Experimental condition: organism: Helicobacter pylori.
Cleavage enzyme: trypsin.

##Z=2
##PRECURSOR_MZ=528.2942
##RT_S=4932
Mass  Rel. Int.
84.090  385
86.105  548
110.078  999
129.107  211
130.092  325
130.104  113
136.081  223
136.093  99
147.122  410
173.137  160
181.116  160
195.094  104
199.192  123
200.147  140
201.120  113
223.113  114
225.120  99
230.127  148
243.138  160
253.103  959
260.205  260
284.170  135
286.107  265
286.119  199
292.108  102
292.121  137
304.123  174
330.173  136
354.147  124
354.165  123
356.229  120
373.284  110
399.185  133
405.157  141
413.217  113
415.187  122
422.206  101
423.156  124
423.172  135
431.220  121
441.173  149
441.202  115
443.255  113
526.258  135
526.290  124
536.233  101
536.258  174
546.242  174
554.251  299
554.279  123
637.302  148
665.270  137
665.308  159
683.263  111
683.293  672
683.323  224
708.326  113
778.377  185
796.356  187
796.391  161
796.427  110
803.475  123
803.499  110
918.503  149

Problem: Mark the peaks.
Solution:
354.147,b3
373.284,y3
423.156,b4-H2O
441.173,b4
554.251,b5
683.293,b6
778.377,b7-H2O
796.391,b7
803.499,y7
918.503,y8

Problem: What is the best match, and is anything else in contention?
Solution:
1. HDTSLELLK - 99%

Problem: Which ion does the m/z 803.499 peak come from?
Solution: For m/z 803.499, the assignment is y7: the last 7 residues (TSLELLK), charge 1+.

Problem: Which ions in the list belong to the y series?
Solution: y3, y7 and y8.